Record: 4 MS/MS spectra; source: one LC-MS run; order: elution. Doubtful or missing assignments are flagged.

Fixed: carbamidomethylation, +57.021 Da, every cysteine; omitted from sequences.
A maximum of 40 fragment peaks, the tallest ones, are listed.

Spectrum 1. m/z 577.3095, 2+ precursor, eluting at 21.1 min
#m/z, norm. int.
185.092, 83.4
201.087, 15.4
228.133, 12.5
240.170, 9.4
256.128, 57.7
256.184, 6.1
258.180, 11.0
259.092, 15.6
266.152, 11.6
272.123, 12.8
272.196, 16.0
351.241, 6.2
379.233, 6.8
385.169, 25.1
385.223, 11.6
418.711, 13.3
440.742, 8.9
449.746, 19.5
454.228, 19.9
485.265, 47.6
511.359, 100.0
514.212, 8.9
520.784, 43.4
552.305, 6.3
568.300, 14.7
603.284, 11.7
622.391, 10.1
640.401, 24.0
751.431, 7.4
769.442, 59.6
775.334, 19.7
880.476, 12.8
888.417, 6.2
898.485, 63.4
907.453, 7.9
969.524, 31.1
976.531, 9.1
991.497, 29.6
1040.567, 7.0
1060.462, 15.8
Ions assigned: 552.305 [y5-NH3], 568.300 [prec-H2O^2]
Best candidate: LAAEEASLPPR
Conf.: 60%
Alternatives: LENRFYRR - 10%

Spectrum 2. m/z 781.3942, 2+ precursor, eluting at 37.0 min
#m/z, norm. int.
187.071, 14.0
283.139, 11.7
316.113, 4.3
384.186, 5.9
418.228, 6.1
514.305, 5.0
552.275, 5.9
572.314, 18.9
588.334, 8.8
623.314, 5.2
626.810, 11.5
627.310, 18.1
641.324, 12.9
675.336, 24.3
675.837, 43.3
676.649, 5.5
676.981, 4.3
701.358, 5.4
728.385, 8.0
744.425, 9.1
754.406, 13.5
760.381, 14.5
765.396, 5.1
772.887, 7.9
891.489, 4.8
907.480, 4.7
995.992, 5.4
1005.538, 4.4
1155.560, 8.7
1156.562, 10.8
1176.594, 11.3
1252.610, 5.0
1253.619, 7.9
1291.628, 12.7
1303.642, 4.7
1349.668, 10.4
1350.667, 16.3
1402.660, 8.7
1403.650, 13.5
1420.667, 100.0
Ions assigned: 572.314 [y6], 626.810 [y12^2], 675.336 [y13^2], 701.358 [y7], 772.887 [prec-NH3^2], 1155.560 [y11], 1156.562 [y11 13C], 1252.610 [y12], 1349.668 [y13], 1350.667 [y13 13C]
Best candidate: [+42.0106]-VAPPPEEVEPGSGVR
Conf.: 90%
Elemental formula: C68H108N18O24; Intensity explained: 24%; Residues whose order the peaks leave open: V1-A2, P5-V8, P10-R15

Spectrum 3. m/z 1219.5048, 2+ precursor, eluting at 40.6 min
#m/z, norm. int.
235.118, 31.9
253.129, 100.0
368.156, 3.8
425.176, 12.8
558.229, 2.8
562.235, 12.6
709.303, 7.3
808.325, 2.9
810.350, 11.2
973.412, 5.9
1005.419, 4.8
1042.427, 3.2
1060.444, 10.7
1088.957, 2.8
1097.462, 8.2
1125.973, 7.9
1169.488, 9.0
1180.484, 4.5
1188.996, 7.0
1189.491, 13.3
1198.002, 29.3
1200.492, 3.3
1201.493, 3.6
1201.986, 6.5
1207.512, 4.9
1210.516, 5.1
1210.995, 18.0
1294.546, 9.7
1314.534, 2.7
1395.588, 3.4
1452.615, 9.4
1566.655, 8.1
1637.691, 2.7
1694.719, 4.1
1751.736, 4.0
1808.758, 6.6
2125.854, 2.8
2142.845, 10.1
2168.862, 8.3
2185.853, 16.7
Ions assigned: 235.118 [y2-H2O], 253.129 [y2], 368.156 [y3], 425.176 [y4], 562.235 [y5], 709.303 [y6], 810.350 [y7], 973.412 [y8], 1005.419 [y21^2], 1042.427 [y9-H2O], 1060.444 [y9], 1088.957 [y23-NH3^2], 1097.462 [y23^2], 1125.973 [y24^2], 1169.488 [y25^2], 1189.491 [y10-H2O], 1207.512 [y10], 1210.995 [prec-NH3^2], 1294.546 [y11], 1395.588 [y12], 1452.615 [y13], 1566.655 [y14], 1637.691 [y15], 1694.719 [y16], 1751.736 [y17], 1808.758 [y18], 2168.862 [b24-NH3]
Best candidate: [+43.0058]-GSGPSGGSGGGANGTSFSYTFHGDPH
Conf.: 99%
Elemental formula: C102H140N32O39; Intensity explained: 77%; Residues whose order the peaks leave open: P4-S5, G6-S8, P25-H26

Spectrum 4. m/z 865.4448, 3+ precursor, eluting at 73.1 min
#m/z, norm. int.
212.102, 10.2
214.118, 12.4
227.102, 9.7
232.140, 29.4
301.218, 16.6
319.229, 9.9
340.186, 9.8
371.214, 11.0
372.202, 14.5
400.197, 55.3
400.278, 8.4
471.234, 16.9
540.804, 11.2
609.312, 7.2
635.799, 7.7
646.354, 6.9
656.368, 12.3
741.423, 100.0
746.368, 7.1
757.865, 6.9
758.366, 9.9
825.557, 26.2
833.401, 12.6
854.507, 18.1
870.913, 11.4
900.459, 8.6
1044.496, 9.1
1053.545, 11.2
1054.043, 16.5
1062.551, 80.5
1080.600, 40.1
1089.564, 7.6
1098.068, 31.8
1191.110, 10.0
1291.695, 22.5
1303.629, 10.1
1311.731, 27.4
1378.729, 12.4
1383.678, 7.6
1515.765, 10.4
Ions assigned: 212.102 [int. PN], 214.118 [b2], 227.102 [int. PE], 232.140 [y2], 340.186 [int. PEI], 371.214 [y7^2], 372.202 [a3], 400.197 [b3], 471.234 [b4], 540.804 [y10^2], 609.312 [int. PNLHF], 646.354 [y12^2], 741.423 [y7], 746.368 [int. PNLHFH], 757.865 [b13^2], 758.366 [b13^2 13C], 854.507 [y8], 870.913 [b15^2], 900.459 [y16^2], 1053.545 [y19-H2O^2], 1054.043 [y19-NH3^2], 1062.551 [y19^2], 1080.600 [y10], 1089.564 [y20-NH3^2], 1098.068 [y20^2], 1191.110 [y21^2], 1291.695 [y12], 1303.629 [b11], 1378.729 [y13]
Best candidate: [+43.0058]-GLWAPNLHFHSPNPEIPALLDGR
Conf.: 99%
Elemental formula: C119H176N34O32; Intensity explained: 80%; Residues whose order the peaks leave open: G1-L2, P5-L7, H8-H10, P12-N13, P14-E15, P17-D21, G22-R23

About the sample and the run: The analysed material came from Homo sapiens. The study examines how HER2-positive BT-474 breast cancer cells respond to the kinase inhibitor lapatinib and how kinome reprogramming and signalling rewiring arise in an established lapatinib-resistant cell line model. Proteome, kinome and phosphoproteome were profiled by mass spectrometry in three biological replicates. Sample conditions: strain: BT-474; material: cultured breast cancer cells; extract: full proteome, hydrophilic strong anion exchange fractionation; fraction: 12. Acquired with HCD fragmentation.